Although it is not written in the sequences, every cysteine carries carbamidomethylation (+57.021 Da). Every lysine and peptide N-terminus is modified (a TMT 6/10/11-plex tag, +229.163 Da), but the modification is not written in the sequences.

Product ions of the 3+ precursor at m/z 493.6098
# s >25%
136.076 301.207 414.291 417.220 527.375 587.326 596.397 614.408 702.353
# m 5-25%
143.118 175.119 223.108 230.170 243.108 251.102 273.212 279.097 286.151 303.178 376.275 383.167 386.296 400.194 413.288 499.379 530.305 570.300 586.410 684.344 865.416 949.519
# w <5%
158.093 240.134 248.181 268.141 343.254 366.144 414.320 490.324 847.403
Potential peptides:
1) ALLSYDGLNQR (high, 99%)
Modified residues: only the fixed ones
Chemical formula: C62[13C]4H108N17[15N]O20
Monoisotopic mass: 1477.8092 Da
Mass error: -1.1 ppm
Matched intensity: 94%
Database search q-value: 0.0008
Source protein: Mammalian ependymin-related protein 1 (EPDR1, Q9UM22)
Taxon: Homo sapiens
Neutral mass: 1477.808 Da
Interpreted peaks: y(1) (175.119), y(2) (303.178), y(3) (417.220), y(4) (530.305), y(5) (587.326), y(6) (702.353), y(7) (865.416), b(1) (301.207), b(2) (414.291), b(3) (527.375), b(4) (614.408), b(7) (949.519), y(1)-NH3 (158.093), y(2)-NH3 (286.151), y(3)-NH3 (400.194), y(5)-NH3 (570.300), y(6)-H2O (684.344), y(7)-H2O (847.403), b(4)-H2O (596.397), a(1) (273.212), a(2) (386.296), a(3) (499.379), a(4) (586.410), internal SY-CO (223.108), internal NQ (243.108), internal SY (251.102), internal YD (279.097), Imm-Y (136.076), cleaved tag (230.170)

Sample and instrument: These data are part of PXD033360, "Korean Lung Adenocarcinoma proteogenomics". organism=Homo sapiens. Experimental condition: material: lung tissue; clinical group: never-smoker lung adenocarcinoma without EGFR or ALK alteration; extract: tryptic peptides, high-pH reversed-phase fraction, global proteome; fraction: 12. The sample was digested using trypsin. Fragmentation: HCD; instrument: Q Exactive.